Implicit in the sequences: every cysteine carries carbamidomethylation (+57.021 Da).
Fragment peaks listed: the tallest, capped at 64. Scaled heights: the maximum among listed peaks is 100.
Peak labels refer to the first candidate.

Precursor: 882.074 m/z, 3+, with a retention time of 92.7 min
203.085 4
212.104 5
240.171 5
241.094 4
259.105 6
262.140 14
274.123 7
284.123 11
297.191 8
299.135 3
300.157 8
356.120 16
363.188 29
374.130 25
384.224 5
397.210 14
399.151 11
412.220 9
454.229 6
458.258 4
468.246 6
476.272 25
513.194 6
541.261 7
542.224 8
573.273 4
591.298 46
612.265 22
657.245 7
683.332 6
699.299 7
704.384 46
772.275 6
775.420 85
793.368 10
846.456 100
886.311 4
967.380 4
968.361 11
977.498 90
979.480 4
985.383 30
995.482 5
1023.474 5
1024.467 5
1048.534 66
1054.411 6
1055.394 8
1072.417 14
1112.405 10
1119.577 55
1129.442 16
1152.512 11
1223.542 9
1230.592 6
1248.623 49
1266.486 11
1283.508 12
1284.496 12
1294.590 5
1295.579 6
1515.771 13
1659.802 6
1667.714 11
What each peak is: 262.140 [y2] | 363.188 [y3] | 476.272 [y4] | 591.298 [y5] | 704.384 [y6] | 775.420 [y7] | 846.456 [y8] | 977.498 [y9] | 1048.534 [y10] | 1119.577 [y11] | 1248.623 [y12] | 1515.771 [y15] | 259.105 [b3] | 374.130 [b4] | 542.224 [b6] | 657.245 [b7] | 772.275 [b8] | 886.311 [b9] | 985.383 [b10] | 1072.417 [b11] | 1129.442 [b12] | 1283.508 [b14] | 1667.714 [b18] | 458.258 [y4-H2O] | 1230.592 [y12-H2O] | 241.094 [b3-H2O] | 356.120 [b4-H2O] | 967.380 [b10-H2O] | 968.361 [b10-NH3] | 1054.411 [b11-H2O] | 1055.394 [b11-NH3] | 1112.405 [b12-NH3] | 1266.486 [b14-NH3] | 203.085 [internal AM] | 212.104 [internal GPG] | 274.123 [internal AAM] | 284.123 [internal DPA] | 299.135 [internal SGPG] | 300.157 [internal GIE] | 397.210 [internal PGIE] | 399.151 [internal DPAD] | 468.246 [internal PGIEA] | 513.194 [internal PADDN] | 612.265 [internal PADDNV]
Top candidate: GNSDPADDNVSGPGIEAAMAALDLTDK (confidence 99%)
Modifications: none
Chemical formula: C108H174N30O45S
Monoisotopic mass: 2643.1970 Da
Source protein: RNA 3'-terminal phosphate cyclase domain-containing protein (SMACR_01292, A0A8S8ZXJ5)

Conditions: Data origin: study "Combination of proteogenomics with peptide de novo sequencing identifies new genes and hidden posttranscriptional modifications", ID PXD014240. Sample organism: Sordaria macrospora. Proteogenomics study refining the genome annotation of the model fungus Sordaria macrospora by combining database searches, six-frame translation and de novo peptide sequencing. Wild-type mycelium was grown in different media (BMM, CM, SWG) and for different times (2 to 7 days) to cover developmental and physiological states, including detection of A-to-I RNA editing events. Sample conditions: strain: R19027 (wild type); genotype: wild type; genome: PRJNA391581; material: mycelium; time: 7 days; medium: BMM liquid medium; method: trypsin digestion, pH 8. The proteins had been digested by trypsin.